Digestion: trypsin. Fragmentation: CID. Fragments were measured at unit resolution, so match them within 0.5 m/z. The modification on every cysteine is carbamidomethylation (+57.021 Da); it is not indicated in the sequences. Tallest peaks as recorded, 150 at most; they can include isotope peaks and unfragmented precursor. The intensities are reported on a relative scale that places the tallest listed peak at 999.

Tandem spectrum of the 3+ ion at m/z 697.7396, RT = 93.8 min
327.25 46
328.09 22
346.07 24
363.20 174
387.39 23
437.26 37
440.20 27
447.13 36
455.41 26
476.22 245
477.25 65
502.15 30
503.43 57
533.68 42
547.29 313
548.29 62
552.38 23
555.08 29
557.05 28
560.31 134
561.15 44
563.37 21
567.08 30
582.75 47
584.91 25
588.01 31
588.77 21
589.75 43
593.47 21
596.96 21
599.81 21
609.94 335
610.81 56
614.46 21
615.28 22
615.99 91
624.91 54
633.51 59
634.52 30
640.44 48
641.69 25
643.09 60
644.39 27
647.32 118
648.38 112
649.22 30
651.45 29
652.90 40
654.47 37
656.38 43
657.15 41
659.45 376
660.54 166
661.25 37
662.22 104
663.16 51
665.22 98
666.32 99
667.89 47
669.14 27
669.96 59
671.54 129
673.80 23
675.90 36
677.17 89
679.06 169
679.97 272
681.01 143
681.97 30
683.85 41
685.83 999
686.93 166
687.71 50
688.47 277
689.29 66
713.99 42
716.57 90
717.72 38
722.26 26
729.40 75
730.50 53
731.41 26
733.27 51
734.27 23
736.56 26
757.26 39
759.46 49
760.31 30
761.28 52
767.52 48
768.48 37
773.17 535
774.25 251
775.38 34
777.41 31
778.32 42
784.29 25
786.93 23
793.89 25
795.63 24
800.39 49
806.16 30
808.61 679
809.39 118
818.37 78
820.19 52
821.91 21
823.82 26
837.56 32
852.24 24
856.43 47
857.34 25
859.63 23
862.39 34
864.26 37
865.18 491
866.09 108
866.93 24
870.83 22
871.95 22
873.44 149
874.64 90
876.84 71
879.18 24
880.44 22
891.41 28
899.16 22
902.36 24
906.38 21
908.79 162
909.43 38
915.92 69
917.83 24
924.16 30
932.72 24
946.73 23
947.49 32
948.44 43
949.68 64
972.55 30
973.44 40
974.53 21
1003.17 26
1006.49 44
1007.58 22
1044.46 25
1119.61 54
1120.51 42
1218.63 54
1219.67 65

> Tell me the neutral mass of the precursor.
Result 2090.197 Da; calc: (m/z − 1.00728) × 3.

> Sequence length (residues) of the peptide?
Peptide length = 19 residues.

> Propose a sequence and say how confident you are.
IPEVIIPEDLVVNIALSTR [almost certain, 99%]

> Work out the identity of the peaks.
363.20 [y3] | 476.22 [y4] | 477.25 [y4 iso1] | 547.29 [y5] | 548.29 [y5 iso1] | 552.38 [b5] | 560.31 [b10^2] | 609.94 [b11^2] | 647.32 [b6-H2O] | 659.45 [b12^2] | 665.22 [y12^2 or b6] | 716.57 [b13^2] | 773.17 [b14^2] | 808.61 [b15^2] | 865.18 [b16^2] | 873.44 [y8] | 874.64 [y8 iso1] | 891.41 [b8] | 908.79 [b17^2] | 972.55 [y9] | 1006.49 [b9] | 1007.58 [b9 iso1] | 1119.61 [b10] | 1120.51 [b10 iso1] | 1218.63 [b11]

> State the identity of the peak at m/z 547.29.
The ion at m/z 547.29 is y5, corresponding to the last 5 residues (ALSTR), charge 1+.

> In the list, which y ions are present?
y3, y4, y5, y8 and y9.

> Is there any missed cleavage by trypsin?
No missed sites.

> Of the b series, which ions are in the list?
b5, b8, b9, b10, b11, b12, b13, b14, b15, b16 and b17.